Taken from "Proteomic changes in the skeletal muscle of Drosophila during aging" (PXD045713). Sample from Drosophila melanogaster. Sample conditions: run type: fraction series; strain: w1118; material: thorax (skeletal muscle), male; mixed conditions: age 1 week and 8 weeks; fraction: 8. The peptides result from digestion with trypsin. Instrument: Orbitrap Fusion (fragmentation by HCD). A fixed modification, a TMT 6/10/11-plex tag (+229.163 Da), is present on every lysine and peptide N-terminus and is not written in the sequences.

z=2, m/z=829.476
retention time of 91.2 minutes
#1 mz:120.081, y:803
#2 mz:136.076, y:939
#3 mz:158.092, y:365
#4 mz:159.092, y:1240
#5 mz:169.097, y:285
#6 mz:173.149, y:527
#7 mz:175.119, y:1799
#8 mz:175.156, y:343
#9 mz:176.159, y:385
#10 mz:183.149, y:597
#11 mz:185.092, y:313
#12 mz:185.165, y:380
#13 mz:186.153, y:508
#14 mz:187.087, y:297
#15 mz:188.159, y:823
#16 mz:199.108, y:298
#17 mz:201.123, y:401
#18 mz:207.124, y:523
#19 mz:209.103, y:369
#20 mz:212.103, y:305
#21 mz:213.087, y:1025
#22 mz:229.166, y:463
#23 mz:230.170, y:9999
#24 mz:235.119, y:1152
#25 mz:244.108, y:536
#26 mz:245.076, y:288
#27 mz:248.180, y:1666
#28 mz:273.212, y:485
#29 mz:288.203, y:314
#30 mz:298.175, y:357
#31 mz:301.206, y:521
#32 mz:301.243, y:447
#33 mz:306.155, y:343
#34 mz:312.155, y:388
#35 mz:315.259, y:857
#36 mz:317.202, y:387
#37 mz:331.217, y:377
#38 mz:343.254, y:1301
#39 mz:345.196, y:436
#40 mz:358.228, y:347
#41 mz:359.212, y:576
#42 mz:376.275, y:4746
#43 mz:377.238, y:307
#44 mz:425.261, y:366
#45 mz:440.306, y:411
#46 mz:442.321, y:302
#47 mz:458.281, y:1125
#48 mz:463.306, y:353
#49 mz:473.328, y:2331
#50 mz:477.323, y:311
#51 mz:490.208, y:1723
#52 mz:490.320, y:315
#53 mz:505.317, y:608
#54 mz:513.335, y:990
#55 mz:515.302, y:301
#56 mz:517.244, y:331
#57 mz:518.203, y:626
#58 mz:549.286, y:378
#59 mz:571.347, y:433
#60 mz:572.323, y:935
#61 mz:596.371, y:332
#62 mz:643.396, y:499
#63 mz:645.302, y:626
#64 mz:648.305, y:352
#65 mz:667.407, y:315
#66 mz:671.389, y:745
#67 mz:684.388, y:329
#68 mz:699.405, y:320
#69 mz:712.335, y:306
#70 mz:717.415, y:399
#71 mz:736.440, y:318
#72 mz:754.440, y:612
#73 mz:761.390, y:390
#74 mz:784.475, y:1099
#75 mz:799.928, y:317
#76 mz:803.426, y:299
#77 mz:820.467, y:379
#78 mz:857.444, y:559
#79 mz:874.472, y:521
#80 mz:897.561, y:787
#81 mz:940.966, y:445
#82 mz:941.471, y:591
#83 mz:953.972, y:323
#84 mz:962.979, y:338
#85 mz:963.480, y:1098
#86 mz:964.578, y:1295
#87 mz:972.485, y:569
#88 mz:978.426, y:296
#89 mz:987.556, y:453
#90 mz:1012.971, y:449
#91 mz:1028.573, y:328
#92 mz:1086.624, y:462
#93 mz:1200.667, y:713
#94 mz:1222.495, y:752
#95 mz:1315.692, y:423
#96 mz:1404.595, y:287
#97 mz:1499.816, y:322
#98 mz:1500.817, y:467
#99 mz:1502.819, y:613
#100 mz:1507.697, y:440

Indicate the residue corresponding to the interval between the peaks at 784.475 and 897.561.
The gap equals 113.086 and corresponds to leucine or isoleucine (L/I), which has a residue mass of 113.084.

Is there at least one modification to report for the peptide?
Negative.

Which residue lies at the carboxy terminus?
R, that is, arginine.

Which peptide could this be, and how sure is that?
LDNVLLISTGGGNR
Confidence: very high

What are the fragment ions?
230.170 is whole tag | 175.119 is y1 | 343.254 is b1 | 458.281 is b2 | 784.475 is b5 | 572.323 is b3 | 315.259 is a1 | 897.561 is b6 | 671.389 is b4 | 1200.667 is y12 | 857.444 is y9-NH3 | 874.472 is y9 | 643.396 is a4 | 1086.624 is y11 | 987.556 is y10 | 1315.692 is y13 | 761.390 is y8 | 820.467 is prec-H2O++ | 158.092 is y1-NH3 | 648.305 is y7

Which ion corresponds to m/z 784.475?
Identity of m/z 784.475: b5 - the first 5 residues (LDNVL), charge 1+.

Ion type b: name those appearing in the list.
b1, b2, b3, b4, b5 and b6.

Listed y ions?
y1, y7, y8, y9, y10, y11, y12 and y13.

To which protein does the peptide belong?
GPI inositol-deacylase (PGAP1, Q9W495), residues 259 to 272.